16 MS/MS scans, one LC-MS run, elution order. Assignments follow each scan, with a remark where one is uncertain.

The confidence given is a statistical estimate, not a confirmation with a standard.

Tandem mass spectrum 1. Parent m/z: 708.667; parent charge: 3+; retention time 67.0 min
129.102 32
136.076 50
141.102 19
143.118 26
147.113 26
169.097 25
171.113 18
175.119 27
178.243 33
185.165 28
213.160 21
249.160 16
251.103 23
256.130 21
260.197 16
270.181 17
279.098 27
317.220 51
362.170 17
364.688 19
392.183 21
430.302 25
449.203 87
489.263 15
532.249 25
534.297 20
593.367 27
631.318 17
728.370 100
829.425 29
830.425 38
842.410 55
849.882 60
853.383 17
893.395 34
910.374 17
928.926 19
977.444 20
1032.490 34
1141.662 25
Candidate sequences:
  GLPASPGAASGQVVFDADDAEK with a sodium ion in place of a proton (+21.982 Da); the site is not settled, probability 40%
Assignments:
129.102 32 y1-H2O
136.076 50 unknown
141.102 19 unknown
143.118 26 a2
147.113 26 y1
169.097 25 unknown
171.113 18 b2
175.119 27 unknown
178.243 33 unknown
185.165 28 unknown
213.160 21 unknown
249.160 16 unknown
251.103 23 unknown
256.130 21 unknown
260.197 16 unknown
270.181 17 unknown
279.098 27 unknown
317.220 51 unknown
362.170 17 unknown
364.688 19 unknown
392.183 21 unknown
430.302 25 unknown
449.203 87 unknown
489.263 15 unknown
532.249 25 unknown
534.297 20 unknown
593.367 27 unknown
631.318 17 unknown
728.370 100 unknown
829.425 29 unknown
830.425 38 unknown
842.410 55 unknown
849.882 60 y17++
853.383 17 unknown
893.395 34 y18++
910.374 17 unknown
928.926 19 y19++
977.444 20 y20++
1032.490 34 unknown
1141.662 25 unknown

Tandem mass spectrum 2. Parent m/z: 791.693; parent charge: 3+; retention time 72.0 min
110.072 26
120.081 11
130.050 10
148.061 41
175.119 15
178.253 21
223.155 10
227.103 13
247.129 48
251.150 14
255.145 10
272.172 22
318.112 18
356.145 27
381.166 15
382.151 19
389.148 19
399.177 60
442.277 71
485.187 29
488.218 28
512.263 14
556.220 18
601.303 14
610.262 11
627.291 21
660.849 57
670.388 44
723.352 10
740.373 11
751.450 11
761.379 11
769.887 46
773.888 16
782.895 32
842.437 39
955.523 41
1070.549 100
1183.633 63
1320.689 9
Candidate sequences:
  MADAVIEGQQGQDQPEEEAVVE selected as M+1, probability 90%
Chemical formula: C97H154N26O41S
Assignments:
110.072 26 unknown
120.081 11 unknown
130.050 10 y1-H2O
148.061 41 y1
175.119 15 unknown
178.253 21 unknown
223.155 10 unknown
227.103 13 unknown
247.129 48 y2
251.150 14 unknown
255.145 10 unknown
272.172 22 unknown
318.112 18 b3
356.145 27 unknown
381.166 15 unknown
382.151 19 unknown
389.148 19 b4
399.177 60 unknown
442.277 71 unknown
485.187 29 unknown
488.218 28 b5
512.263 14 unknown
556.220 18 unknown
601.303 14 b6
610.262 11 unknown
627.291 21 unknown
660.849 57 unknown
670.388 44 unknown
723.352 10 unknown
740.373 11 unknown
751.450 11 unknown
761.379 11 unknown
769.887 46 unknown
773.888 16 unknown
782.895 32 unknown
842.437 39 unknown
955.523 41 unknown
1070.549 100 unknown
1183.633 63 unknown
1320.689 9 unknown

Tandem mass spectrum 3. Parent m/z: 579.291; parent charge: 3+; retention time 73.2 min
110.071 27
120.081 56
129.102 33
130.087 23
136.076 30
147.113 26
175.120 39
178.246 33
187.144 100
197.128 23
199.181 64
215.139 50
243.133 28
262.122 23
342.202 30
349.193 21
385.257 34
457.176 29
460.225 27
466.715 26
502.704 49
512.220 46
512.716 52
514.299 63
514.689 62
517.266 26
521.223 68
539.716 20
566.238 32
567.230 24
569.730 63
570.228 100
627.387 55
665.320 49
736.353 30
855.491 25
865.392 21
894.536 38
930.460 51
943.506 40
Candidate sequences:
  AAVAALTGSQEAVEMMR selected as M+1, probability 90%
Chemical formula: C71H123N21O25S2
Assignments:
110.071 27 unknown
120.081 56 unknown
129.102 33 unknown
130.087 23 unknown
136.076 30 unknown
147.113 26 unknown
175.120 39 y1
178.246 33 unknown
187.144 100 unknown
197.128 23 unknown
199.181 64 unknown
215.139 50 unknown
243.133 28 unknown
262.122 23 unknown
342.202 30 unknown
349.193 21 unknown
385.257 34 unknown
457.176 29 unknown
460.225 27 unknown
466.715 26 unknown
502.704 49 unknown
512.220 46 unknown
512.716 52 unknown
514.299 63 unknown
514.689 62 unknown
517.266 26 unknown
521.223 68 unknown
539.716 20 unknown
566.238 32 y4
567.230 24 unknown
569.730 63 unknown
570.228 100 unknown
627.387 55 unknown
665.320 49 y5
736.353 30 y6
855.491 25 unknown
865.392 21 y7
894.536 38 unknown
930.460 51 unknown
943.506 40 unknown

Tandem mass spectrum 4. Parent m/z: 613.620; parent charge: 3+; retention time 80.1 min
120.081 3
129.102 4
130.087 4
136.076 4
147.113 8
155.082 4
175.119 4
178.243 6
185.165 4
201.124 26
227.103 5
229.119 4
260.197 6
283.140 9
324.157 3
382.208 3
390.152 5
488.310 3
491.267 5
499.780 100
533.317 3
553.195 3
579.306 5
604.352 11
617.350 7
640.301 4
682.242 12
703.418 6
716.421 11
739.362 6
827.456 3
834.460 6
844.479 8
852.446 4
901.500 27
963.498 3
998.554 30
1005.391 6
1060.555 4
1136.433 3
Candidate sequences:
  DN[Deamidated]HGQEPPEMVAAAMLK, probability 70%
  DNHGQ[Deamidated]EPPEMVAAAMLK, probability 25%
Same sequence; the site is what is uncertain.
Assignments (first sequence):
120.081 3 unknown
129.102 4 y1-H2O
130.087 4 y1-NH3
136.076 4 unknown
147.113 8 y1
155.082 4 unknown
175.119 4 unknown
178.243 6 unknown
185.165 4 unknown
201.124 26 unknown
227.103 5 unknown
229.119 4 unknown
260.197 6 y2
283.140 9 unknown
324.157 3 int. EPP
382.208 3 unknown
390.152 5 b7++
488.310 3 unknown
491.267 5 unknown
499.780 100 unknown
533.317 3 y5
553.195 3 b5
579.306 5 y11++
604.352 11 y6
617.350 7 unknown
640.301 4 unknown
682.242 12 b6
703.418 6 y7
716.421 11 unknown
739.362 6 unknown
827.456 3 unknown
834.460 6 y8
844.479 8 unknown
852.446 4 unknown
901.500 27 unknown
963.498 3 y9
998.554 30 unknown
1005.391 6 b9
1060.555 4 y10
1136.433 3 b10

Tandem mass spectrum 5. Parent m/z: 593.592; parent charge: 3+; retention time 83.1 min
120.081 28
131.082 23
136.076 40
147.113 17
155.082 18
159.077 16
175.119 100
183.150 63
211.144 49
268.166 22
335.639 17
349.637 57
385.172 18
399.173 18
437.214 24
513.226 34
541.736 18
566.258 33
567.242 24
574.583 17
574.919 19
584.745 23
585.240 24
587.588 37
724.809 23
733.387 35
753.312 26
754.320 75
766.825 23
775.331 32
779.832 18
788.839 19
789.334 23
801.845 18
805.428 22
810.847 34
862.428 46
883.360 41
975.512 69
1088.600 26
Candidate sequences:
  GTATTVEVVEGMEFDR and a calcium ion in place of two protons (+37.947 Da), position not fixed by the fragments, probability 90%
Assignments:
120.081 28 imm(F)
131.082 23 a2
136.076 40 unknown
147.113 17 unknown
155.082 18 unknown
159.077 16 b2
175.119 100 y1
183.150 63 unknown
211.144 49 unknown
268.166 22 unknown
335.639 17 unknown
349.637 57 unknown
385.172 18 unknown
399.173 18 unknown
437.214 24 y3
513.226 34 unknown
541.736 18 unknown
566.258 33 y4
567.242 24 unknown
574.583 17 y15+++
574.919 19 y15+++ 13C
584.745 23 unknown
585.240 24 unknown
587.588 37 prec-H2O+++
724.809 23 y12++
733.387 35 unknown
753.312 26 unknown
754.320 75 y6
766.825 23 y13-NH3++
775.331 32 y13++
779.832 18 unknown
788.839 19 unknown
789.334 23 unknown
801.845 18 y14-H2O++
805.428 22 unknown
810.847 34 y14++
862.428 46 unknown
883.360 41 y7
975.512 69 unknown
1088.600 26 unknown

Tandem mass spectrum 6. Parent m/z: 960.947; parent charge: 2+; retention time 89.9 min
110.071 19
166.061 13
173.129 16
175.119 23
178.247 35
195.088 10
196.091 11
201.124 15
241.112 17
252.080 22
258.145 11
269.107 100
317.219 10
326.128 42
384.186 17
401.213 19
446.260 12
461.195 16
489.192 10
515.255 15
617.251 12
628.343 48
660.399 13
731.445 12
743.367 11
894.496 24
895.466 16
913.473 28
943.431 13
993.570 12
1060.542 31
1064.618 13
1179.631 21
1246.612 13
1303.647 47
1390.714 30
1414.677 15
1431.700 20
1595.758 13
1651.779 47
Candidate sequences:
  MHGYQGWFGLDINPER selected as M+1, probability 99%
Chemical formula: C87H122N24O24S
Assignments:
110.071 19 imm(H)
166.061 13 unknown
173.129 16 unknown
175.119 23 y1
178.247 35 unknown
195.088 10 int. HG
196.091 11 unknown
201.124 15 unknown
241.112 17 a2
252.080 22 unknown
258.145 11 unknown
269.107 100 b2
317.219 10 unknown
326.128 42 b3
384.186 17 y3-NH3
401.213 19 y3
446.260 12 unknown
461.195 16 a4
489.192 10 b4
515.255 15 y4
617.251 12 b5
628.343 48 y5
660.399 13 unknown
731.445 12 unknown
743.367 11 y6
894.496 24 unknown
895.466 16 y8-H2O
913.473 28 y8
943.431 13 unknown
993.570 12 unknown
1060.542 31 y9
1064.618 13 unknown
1179.631 21 unknown
1246.612 13 y10
1303.647 47 y11
1390.714 30 unknown
1414.677 15 y12-NH3
1431.700 20 y12
1595.758 13 unknown
1651.779 47 y14

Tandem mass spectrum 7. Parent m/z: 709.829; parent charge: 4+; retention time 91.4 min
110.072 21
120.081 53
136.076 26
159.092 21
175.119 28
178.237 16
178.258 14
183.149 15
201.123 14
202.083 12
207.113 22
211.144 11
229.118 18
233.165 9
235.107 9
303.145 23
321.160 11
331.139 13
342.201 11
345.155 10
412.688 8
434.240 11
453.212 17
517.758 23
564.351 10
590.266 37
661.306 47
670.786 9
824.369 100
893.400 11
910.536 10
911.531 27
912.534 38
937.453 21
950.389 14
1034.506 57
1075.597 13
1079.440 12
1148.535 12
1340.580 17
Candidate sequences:
  GGSFLTGWMLHNEQENPLYAHYDR selected as M+1, probability 90%
Chemical formula: C127H179N35O38S
Assignments:
110.072 21 imm(H)
120.081 53 imm(F)
136.076 26 imm(Y)
159.092 21 imm(W)
175.119 28 y1
178.237 16 unknown
178.258 14 unknown
183.149 15 int. PL-CO
201.123 14 unknown
202.083 12 b3
207.113 22 int. SF-CO
211.144 11 int. PL
229.118 18 unknown
233.165 9 unknown
235.107 9 int. SF
303.145 23 unknown
321.160 11 unknown
331.139 13 b4-H2O
342.201 11 unknown
345.155 10 int. TGW
412.688 8 y6++
434.240 11 unknown
453.212 17 y3
517.758 23 y8++
564.351 10 unknown
590.266 37 y4
661.306 47 y5
670.786 9 unknown
824.369 100 y6
893.400 11 y14++
910.536 10 unknown
911.531 27 unknown
912.534 38 unknown
937.453 21 y7
950.389 14 unknown
1034.506 57 y8
1075.597 13 unknown
1079.440 12 unknown
1148.535 12 unknown
1340.580 17 unknown

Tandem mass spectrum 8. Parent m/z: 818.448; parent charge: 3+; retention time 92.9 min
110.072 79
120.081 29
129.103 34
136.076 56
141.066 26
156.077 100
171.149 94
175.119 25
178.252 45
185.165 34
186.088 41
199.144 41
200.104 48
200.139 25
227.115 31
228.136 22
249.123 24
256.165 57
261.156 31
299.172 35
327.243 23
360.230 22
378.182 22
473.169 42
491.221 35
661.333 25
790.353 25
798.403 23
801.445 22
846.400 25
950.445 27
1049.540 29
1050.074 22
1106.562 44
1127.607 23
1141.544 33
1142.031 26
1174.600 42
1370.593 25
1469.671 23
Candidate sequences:
  VVGVFIM[Oxidation]GPHATELIAEGALAVNK selected as M+1, probability 75%
Assignments:
110.072 79 imm(H)
120.081 29 imm(F)
129.103 34 y1-H2O
136.076 56 unknown
141.066 26 unknown
156.077 100 unknown
171.149 94 a2
175.119 25 unknown
178.252 45 unknown
185.165 34 unknown
186.088 41 unknown
199.144 41 b2
200.104 48 unknown
200.139 25 unknown
227.115 31 unknown
228.136 22 unknown
249.123 24 unknown
256.165 57 b3
261.156 31 y2
299.172 35 unknown
327.243 23 unknown
360.230 22 y3
378.182 22 unknown
473.169 42 unknown
491.221 35 unknown
661.333 25 unknown
790.353 25 unknown
798.403 23 unknown
801.445 22 y8
846.400 25 unknown
950.445 27 unknown
1049.540 29 y20++
1050.074 22 unknown
1106.562 44 b11-H2O
1127.607 23 y22++
1141.544 33 unknown
1142.031 26 unknown
1174.600 42 unknown
1370.593 25 unknown
1469.671 23 unknown

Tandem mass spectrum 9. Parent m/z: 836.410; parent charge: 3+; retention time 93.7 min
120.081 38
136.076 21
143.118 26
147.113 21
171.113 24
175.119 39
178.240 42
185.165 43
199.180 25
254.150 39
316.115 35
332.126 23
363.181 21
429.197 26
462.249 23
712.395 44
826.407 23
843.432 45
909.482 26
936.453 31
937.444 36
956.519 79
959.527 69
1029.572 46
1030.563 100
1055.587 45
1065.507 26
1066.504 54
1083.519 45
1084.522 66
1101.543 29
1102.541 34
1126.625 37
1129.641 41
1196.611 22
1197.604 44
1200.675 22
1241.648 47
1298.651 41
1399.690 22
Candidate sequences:
  ADAGGQERGNSGPLEAPGAGSPAGRAR selected as M+1, probability 30%
  LVSGQLVDSSGTTITDSNISTVFK plus a calcium ion in place of two protons (+37.947 Da), site not determined, probability 10%
More than one peptide fits the precursor and some of the fragments.
Assignments (first sequence):
120.081 38 unknown
136.076 21 unknown
143.118 26 unknown
147.113 21 unknown
171.113 24 unknown
175.119 39 y1
178.240 42 unknown
185.165 43 unknown
199.180 25 unknown
254.150 39 unknown
316.115 35 unknown
332.126 23 unknown
363.181 21 unknown
429.197 26 unknown
462.249 23 unknown
712.395 44 unknown
826.407 23 unknown
843.432 45 unknown
909.482 26 unknown
936.453 31 unknown
937.444 36 unknown
956.519 79 unknown
959.527 69 unknown
1029.572 46 unknown
1030.563 100 unknown
1055.587 45 unknown
1065.507 26 unknown
1066.504 54 unknown
1083.519 45 unknown
1084.522 66 unknown
1101.543 29 unknown
1102.541 34 unknown
1126.625 37 unknown
1129.641 41 unknown
1196.611 22 y13
1197.604 44 unknown
1200.675 22 unknown
1241.648 47 unknown
1298.651 41 unknown
1399.690 22 unknown

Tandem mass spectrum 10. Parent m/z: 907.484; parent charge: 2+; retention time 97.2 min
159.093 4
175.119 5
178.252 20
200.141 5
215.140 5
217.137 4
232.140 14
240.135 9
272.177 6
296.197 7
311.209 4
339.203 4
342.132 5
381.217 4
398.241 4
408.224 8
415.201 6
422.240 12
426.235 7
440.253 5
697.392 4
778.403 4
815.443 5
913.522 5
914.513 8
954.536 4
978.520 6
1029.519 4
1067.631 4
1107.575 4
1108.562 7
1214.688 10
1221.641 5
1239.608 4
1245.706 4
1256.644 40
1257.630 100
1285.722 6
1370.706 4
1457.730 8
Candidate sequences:
  LGSVSIPMDVAAQVVN[Deamidated]GR, probability 90%
Chemical formula: C77H132N22O26S
Assignments:
159.093 4 unknown
175.119 5 y1
178.252 20 unknown
200.141 5 unknown
215.140 5 unknown
217.137 4 unknown
232.140 14 y2
240.135 9 b3-H2O
272.177 6 unknown
296.197 7 unknown
311.209 4 unknown
339.203 4 b4-H2O
342.132 5 unknown
381.217 4 unknown
398.241 4 int. AQVV
408.224 8 unknown
415.201 6 unknown
422.240 12 unknown
426.235 7 b5-H2O
440.253 5 unknown
697.392 4 unknown
778.403 4 unknown
815.443 5 y8
913.522 5 unknown
914.513 8 y9
954.536 4 unknown
978.520 6 unknown
1029.519 4 y10
1067.631 4 unknown
1107.575 4 unknown
1108.562 7 unknown
1214.688 10 unknown
1221.641 5 unknown
1239.608 4 y12-H2O
1245.706 4 unknown
1256.644 40 unknown
1257.630 100 y12
1285.722 6 unknown
1370.706 4 y13
1457.730 8 y14

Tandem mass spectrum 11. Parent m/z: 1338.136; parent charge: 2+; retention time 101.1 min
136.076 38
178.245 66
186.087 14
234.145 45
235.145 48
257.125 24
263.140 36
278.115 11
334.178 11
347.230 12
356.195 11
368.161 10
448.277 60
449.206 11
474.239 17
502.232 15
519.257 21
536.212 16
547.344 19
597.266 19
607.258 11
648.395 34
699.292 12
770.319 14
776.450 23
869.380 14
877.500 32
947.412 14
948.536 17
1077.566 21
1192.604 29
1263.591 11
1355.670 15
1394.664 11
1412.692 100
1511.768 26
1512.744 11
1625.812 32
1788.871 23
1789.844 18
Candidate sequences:
  YVANAFGYYNVGYDEATQTVTISK selected as M+1, probability 65%
  YVAN[Deamidated]AFGYYNVGYDEATQTVTISK, probability 15%
Either deamidation, or the instrument picked a heavier isotope.
Assignments (first sequence):
136.076 38 imm(Y)
178.245 66 unknown
186.087 14 int. AN
234.145 45 y2
235.145 48 a2
257.125 24 int. ANA
263.140 36 b2
278.115 11 int. YN
334.178 11 b3
347.230 12 y3
356.195 11 int. VANA
368.161 10 int. FGY
448.277 60 y4
449.206 11 unknown
474.239 17 unknown
502.232 15 b5-NH3
519.257 21 b5
536.212 16 unknown
547.344 19 y5
597.266 19 unknown
607.258 11 unknown
648.395 34 y6
699.292 12 unknown
770.319 14 unknown
776.450 23 y7
869.380 14 b8-NH3
877.500 32 y8
947.412 14 unknown
948.536 17 y9
1077.566 21 unknown
1192.604 29 y11
1263.591 11 unknown
1355.670 15 y12
1394.664 11 unknown
1412.692 100 y13
1511.768 26 y14
1512.744 11 unknown
1625.812 32 y15
1788.871 23 y16
1789.844 18 unknown

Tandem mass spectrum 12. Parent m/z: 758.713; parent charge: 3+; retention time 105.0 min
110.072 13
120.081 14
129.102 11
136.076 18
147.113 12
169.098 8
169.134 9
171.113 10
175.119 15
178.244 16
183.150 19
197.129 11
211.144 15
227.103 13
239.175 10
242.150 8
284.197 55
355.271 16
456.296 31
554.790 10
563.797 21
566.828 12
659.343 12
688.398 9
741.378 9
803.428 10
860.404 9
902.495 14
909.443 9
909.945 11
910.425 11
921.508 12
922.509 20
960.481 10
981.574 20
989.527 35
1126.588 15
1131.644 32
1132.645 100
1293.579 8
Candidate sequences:
  IPFGPTFAEM[Oxidation]ADPSLIDPALR, probability 60%
Assignments:
110.072 13 unknown
120.081 14 imm(F)
129.102 11 unknown
136.076 18 unknown
147.113 12 unknown
169.098 8 unknown
169.134 9 unknown
171.113 10 unknown
175.119 15 y1
178.244 16 unknown
183.150 19 a2
197.129 11 unknown
211.144 15 b2
227.103 13 unknown
239.175 10 unknown
242.150 8 unknown
284.197 55 unknown
355.271 16 unknown
456.296 31 y4
554.790 10 unknown
563.797 21 unknown
566.828 12 unknown
659.343 12 unknown
688.398 9 unknown
741.378 9 unknown
803.428 10 unknown
860.404 9 unknown
902.495 14 unknown
909.443 9 unknown
909.945 11 unknown
910.425 11 unknown
921.508 12 unknown
922.509 20 unknown
960.481 10 b9
981.574 20 y9
989.527 35 unknown
1126.588 15 unknown
1131.644 32 unknown
1132.645 100 unknown
1293.579 8 b12

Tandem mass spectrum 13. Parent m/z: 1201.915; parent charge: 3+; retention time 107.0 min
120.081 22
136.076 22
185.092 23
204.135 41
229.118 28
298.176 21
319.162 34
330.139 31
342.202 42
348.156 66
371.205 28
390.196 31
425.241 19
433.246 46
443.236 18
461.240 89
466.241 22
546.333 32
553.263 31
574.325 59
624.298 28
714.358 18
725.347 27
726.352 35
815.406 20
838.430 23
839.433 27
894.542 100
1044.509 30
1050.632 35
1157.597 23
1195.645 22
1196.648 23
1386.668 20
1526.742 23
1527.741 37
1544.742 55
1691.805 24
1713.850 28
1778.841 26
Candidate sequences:
  LDLLTVDGSGGGTGMSPWNMM[Oxidation]ETWGVPSILLHSK selected as M+1, probability 20%
  LDLLTVDGSGGGTGM[Oxidation]SPWNMMETWGVPSILLHSK selected as M+1, probability 15%
  LDLLTVDGSGGGTGMSPWNM[Oxidation]METWGVPSILLHSK selected as M+1, probability 15%
  LDLLTVDGSGGGTGMSPWN[Deamidated]M[Oxidation]METWGVPSILLHSK, probability 5%
Assignments (first sequence):
120.081 22 unknown
136.076 22 unknown
185.092 23 unknown
204.135 41 unknown
229.118 28 b2
298.176 21 unknown
319.162 34 unknown
330.139 31 unknown
342.202 42 b3
348.156 66 unknown
371.205 28 y3
390.196 31 unknown
425.241 19 unknown
433.246 46 unknown
443.236 18 unknown
461.240 89 unknown
466.241 22 unknown
546.333 32 unknown
553.263 31 unknown
574.325 59 unknown
624.298 28 unknown
714.358 18 unknown
725.347 27 unknown
726.352 35 unknown
815.406 20 unknown
838.430 23 unknown
839.433 27 unknown
894.542 100 y8
1044.509 30 unknown
1050.632 35 y10
1157.597 23 unknown
1195.645 22 unknown
1196.648 23 unknown
1386.668 20 unknown
1526.742 23 unknown
1527.741 37 unknown
1544.742 55 unknown
1691.805 24 unknown
1713.850 28 unknown
1778.841 26 unknown

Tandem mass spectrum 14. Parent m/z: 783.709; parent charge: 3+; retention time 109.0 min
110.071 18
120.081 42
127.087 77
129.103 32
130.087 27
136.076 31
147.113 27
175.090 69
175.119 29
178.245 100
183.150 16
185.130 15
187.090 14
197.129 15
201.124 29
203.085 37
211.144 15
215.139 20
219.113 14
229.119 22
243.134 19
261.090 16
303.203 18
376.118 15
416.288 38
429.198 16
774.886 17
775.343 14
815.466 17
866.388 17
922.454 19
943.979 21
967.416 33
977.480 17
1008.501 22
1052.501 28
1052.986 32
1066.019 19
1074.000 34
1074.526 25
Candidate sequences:
  AMMEDIAILTGGTFLSEDLGVK, carrying a potassium ion in place of a proton (+37.956 Da) at an undetermined site, probability 40%
Assignments:
110.071 18 unknown
120.081 42 imm(F)
127.087 77 unknown
129.103 32 y1-H2O
130.087 27 y1-NH3
136.076 31 unknown
147.113 27 y1
175.090 69 a2
175.119 29 unknown
178.245 100 unknown
183.150 16 unknown
185.130 15 unknown
187.090 14 unknown
197.129 15 unknown
201.124 29 unknown
203.085 37 b2
211.144 15 unknown
215.139 20 unknown
219.113 14 unknown
229.119 22 unknown
243.134 19 unknown
261.090 16 unknown
303.203 18 y3
376.118 15 int. MED
416.288 38 y4
429.198 16 int. EDIA
774.886 17 unknown
775.343 14 unknown
815.466 17 unknown
866.388 17 unknown
922.454 19 unknown
943.979 21 y18++
967.416 33 unknown
977.480 17 unknown
1008.501 22 y19++
1052.501 28 unknown
1052.986 32 unknown
1066.019 19 unknown
1074.000 34 unknown
1074.526 25 unknown

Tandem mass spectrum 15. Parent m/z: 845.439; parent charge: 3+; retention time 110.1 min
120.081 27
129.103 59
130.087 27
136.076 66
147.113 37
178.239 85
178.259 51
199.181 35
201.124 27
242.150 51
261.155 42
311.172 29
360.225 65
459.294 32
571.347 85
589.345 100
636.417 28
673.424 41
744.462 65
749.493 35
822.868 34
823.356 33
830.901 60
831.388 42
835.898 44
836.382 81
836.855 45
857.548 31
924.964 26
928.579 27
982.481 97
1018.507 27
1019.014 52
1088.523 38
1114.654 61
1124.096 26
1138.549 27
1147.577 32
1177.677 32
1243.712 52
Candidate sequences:
  AAVASVAAATQLNLVLMADDPDVLK plus a potassium ion in place of a proton (+37.956 Da), site not determined, probability 35%
Assignments:
120.081 27 unknown
129.103 59 y1-H2O
130.087 27 y1-NH3
136.076 66 unknown
147.113 37 y1
178.239 85 unknown
178.259 51 unknown
199.181 35 unknown
201.124 27 unknown
242.150 51 b3
261.155 42 unknown
311.172 29 unknown
360.225 65 unknown
459.294 32 unknown
571.347 85 y5
589.345 100 unknown
636.417 28 unknown
673.424 41 unknown
744.462 65 unknown
749.493 35 unknown
822.868 34 unknown
823.356 33 unknown
830.901 60 unknown
831.388 42 unknown
835.898 44 unknown
836.382 81 unknown
836.855 45 unknown
857.548 31 unknown
924.964 26 unknown
928.579 27 unknown
982.481 97 unknown
1018.507 27 y19++
1019.014 52 y19++ 13C
1088.523 38 unknown
1114.654 61 unknown
1124.096 26 unknown
1138.549 27 y22-NH3++
1147.577 32 unknown
1177.677 32 unknown
1243.712 52 unknown

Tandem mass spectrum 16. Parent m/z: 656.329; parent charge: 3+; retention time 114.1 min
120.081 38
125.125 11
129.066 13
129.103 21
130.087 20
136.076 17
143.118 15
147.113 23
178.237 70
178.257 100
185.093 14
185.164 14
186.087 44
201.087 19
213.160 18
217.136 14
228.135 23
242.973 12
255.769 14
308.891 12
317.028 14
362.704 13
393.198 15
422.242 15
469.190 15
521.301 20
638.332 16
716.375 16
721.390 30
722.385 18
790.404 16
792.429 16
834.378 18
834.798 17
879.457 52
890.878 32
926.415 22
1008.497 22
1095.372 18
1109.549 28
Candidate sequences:
  GQAAGDLMITESAAEVFQK selected as M+1, probability 99%
Chemical formula: C84H136N22O30S
Assignments:
120.081 38 imm(F)
125.125 11 unknown
129.066 13 unknown
129.103 21 y1-H2O
130.087 20 y1-NH3
136.076 17 unknown
143.118 15 unknown
147.113 23 y1
178.237 70 unknown
178.257 100 unknown
185.093 14 unknown
185.164 14 unknown
186.087 44 b2
201.087 19 unknown
213.160 18 unknown
217.136 14 unknown
228.135 23 unknown
242.973 12 unknown
255.769 14 unknown
308.891 12 unknown
317.028 14 unknown
362.704 13 unknown
393.198 15 unknown
422.242 15 y3
469.190 15 unknown
521.301 20 y4
638.332 16 unknown
716.375 16 unknown
721.390 30 y6
722.385 18 unknown
790.404 16 unknown
792.429 16 y7
834.378 18 unknown
834.798 17 unknown
879.457 52 y8
890.878 32 unknown
926.415 22 unknown
1008.497 22 y9
1095.372 18 unknown
1109.549 28 y10

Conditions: Material from Moorella thermoacetica ATCC 39073 was analysed. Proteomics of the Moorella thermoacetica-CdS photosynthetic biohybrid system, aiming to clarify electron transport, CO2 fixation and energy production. Experimental condition: strain: ATCC 39073. Peptides were produced with trypsin as the protease. Spectra from Orbitrap Fusion Lumos, fragmentation method HCD.